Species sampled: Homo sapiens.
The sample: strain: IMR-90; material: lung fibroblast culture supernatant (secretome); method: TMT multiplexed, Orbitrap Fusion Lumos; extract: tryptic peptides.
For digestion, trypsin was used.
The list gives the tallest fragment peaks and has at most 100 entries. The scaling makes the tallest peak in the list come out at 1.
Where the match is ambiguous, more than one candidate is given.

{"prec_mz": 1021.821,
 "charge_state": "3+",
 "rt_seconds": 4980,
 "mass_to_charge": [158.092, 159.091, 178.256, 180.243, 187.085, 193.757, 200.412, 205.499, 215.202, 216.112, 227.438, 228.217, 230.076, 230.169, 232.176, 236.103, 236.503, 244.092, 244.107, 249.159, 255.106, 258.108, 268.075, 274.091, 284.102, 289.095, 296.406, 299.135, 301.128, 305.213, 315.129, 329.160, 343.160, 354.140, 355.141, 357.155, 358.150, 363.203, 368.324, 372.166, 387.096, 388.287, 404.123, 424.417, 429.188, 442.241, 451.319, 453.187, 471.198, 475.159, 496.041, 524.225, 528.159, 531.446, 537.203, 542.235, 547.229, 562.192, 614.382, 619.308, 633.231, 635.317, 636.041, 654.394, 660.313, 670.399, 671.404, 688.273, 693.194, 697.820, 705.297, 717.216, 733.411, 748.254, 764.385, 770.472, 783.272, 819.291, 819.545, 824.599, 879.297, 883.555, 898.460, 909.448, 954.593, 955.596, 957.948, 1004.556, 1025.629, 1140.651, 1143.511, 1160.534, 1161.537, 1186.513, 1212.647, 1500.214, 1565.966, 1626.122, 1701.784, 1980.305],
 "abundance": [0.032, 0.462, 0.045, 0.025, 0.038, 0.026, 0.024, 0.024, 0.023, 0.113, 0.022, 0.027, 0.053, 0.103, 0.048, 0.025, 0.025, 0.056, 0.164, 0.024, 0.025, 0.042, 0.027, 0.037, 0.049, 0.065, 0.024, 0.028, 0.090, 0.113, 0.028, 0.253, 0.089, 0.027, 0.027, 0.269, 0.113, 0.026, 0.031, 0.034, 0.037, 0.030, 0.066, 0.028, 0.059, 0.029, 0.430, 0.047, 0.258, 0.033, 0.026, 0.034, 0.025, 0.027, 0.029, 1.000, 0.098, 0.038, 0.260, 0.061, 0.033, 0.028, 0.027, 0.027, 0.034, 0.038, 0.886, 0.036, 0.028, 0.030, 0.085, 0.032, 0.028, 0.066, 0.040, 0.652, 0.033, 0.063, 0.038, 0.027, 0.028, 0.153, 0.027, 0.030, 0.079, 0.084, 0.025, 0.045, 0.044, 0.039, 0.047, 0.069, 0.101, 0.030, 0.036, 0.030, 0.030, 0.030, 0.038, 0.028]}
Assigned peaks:
m/z 542.235: b5
m/z 671.404: y3
m/z 770.472: y4
m/z 159.091: W immonium
m/z 451.319: y1
m/z 357.155: b3
m/z 614.382: y2
m/z 471.198: b4
m/z 329.160: a3
m/z 244.107: internal GW
m/z 883.555: y5
m/z 358.150: internal GWN
m/z 216.112: internal GW-CO
m/z 305.213: whole tag
m/z 301.128: internal WN
m/z 343.160: internal IDN
m/z 705.297: b6
m/z 955.596: y6+i
m/z 954.593: y6
m/z 1160.534: b10
m/z 404.123: internal C(+57.02)QD
m/z 289.095: internal C(+57.02)Q
m/z 429.188: internal GWNA
m/z 244.092: internal QD
m/z 230.076: internal DN
m/z 453.187: b4-H2O
m/z 1143.511: b10-NH3
m/z 1025.629: y7
m/z 258.108: internal DAA
m/z 1140.651: y8
m/z 688.273: b6-NH3
m/z 524.225: b5-H2O
m/z 372.166: internal WNA
m/z 475.159: internal C(+57.02)QDA
m/z 315.129: internal QDA
Candidate: (+42.01)-AGWNAYIDNLMADGTC(+57.02)QDAAIVGYK(+304.21)
Match probability: 99%
Modified residues: acetylation on the N-terminus, carbamidomethylation on C16 and a TMTpro tag on K25
Monoisotopic mass: 3062.4438 Da
Cleavages seen: 13 of 24
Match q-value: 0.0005
Protein match: Profilin-1 (PFN1, P07737)
Residues: 2-26
Observed mass: 3062.441 Da
Order not shown by the fragments: A1-W3, I7-L10, M11-Q17